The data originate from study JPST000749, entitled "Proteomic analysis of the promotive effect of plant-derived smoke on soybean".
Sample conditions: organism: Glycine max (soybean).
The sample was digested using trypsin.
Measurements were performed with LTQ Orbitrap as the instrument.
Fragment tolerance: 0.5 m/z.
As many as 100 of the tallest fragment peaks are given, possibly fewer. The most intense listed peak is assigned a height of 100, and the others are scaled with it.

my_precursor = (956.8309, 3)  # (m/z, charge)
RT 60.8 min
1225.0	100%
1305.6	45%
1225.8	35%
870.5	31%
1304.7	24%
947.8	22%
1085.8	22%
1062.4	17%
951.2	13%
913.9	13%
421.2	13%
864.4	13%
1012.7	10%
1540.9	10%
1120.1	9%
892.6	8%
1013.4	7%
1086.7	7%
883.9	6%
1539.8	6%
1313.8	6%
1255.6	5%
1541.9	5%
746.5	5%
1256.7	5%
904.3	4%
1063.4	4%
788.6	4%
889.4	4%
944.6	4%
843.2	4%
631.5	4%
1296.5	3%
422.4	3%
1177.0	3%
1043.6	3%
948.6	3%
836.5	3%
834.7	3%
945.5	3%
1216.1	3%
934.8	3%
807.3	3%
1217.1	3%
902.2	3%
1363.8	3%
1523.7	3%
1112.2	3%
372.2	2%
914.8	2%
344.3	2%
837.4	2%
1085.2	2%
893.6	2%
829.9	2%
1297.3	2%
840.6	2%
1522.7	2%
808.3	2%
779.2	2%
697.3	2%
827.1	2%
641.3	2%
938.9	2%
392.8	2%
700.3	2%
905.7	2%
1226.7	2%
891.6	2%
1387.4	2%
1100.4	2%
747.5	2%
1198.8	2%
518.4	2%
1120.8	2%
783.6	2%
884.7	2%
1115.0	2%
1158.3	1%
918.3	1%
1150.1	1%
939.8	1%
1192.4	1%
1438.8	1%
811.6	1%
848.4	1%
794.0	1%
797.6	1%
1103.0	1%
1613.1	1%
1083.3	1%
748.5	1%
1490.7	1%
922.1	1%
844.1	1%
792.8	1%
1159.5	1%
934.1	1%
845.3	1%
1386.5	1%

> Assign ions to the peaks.
y(7) (788.6); y(10) +PVT (1085.8); y(16)++ (864.4); y(17)++ +V (913.9); y(19)++ +VV (1012.7); y(20)++ +V (1062.4); y(21)++ +D (1120.1); y(23)++ +PL (1225.0); y(24)+++ +C[Carbamidomethyl] (870.5); b(3) +PYC[Carbamidomethyl] (421.2); b(5) +PL (631.5); b(6) +D (746.5); b(8) +VV (944.6); b(9) +V (1043.6); b(12) +VNG (1313.8); b(16)++ (892.6); parent-H2O+++ (951.2); b(3) M+1 (422.4); b(6) M+1 (747.5); y(10) M+1 (1086.7)

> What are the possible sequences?
PYC[Carbamidomethyl]PLDVVVVNGYHGLPVTFSPVNPK (prob. 99%)

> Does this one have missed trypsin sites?
None present.